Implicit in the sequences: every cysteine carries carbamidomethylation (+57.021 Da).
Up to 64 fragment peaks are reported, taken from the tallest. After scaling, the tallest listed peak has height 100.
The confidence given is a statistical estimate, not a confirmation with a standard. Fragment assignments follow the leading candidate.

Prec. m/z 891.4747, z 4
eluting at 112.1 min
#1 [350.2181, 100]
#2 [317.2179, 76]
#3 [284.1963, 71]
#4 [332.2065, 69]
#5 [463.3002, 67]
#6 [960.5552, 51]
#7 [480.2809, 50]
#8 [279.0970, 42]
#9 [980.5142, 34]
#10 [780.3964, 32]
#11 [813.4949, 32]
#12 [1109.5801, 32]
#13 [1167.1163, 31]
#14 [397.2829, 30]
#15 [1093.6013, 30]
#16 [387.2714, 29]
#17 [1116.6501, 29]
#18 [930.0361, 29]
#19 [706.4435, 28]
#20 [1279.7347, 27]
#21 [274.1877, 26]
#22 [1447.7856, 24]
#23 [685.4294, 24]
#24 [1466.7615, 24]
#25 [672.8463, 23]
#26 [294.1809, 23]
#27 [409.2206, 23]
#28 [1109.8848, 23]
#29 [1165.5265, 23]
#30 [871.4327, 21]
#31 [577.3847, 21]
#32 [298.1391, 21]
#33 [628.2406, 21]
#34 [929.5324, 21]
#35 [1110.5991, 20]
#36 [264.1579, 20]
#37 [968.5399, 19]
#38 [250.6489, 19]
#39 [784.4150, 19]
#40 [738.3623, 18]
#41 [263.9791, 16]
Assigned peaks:
ion	m/z
y3 +IGK	317.22
y4 +Y	480.28
y6 +LL	706.44
y12	1447.79
y16++	929.53
y20++	1109.58
b3 +HVI	350.22
b4 +I	463.30
b9	980.51
b10 +L	1093.60
b12++ +HN	672.85
b13++ +M	738.36
y8-NH3	960.56
b3-H2O	332.21
y16++ 13C	930.04
Top candidate: HVIILMTDGLHNMGGDPITVIDEIRDLLYIGK via the M+1 peak (very low, 30%); alternatively HVIILMTDGLHN[+0.9840]MGGDPITVIDEIRDLLYIGK (very low, 10%)
Measured neutral mass: 3561.870 Da (M+1 peak)

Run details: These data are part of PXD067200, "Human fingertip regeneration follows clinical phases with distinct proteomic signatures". Source species: Homo sapiens. Protein digestion was performed with trypsin. The experiment used Q Exactive HF as its mass spectrometer.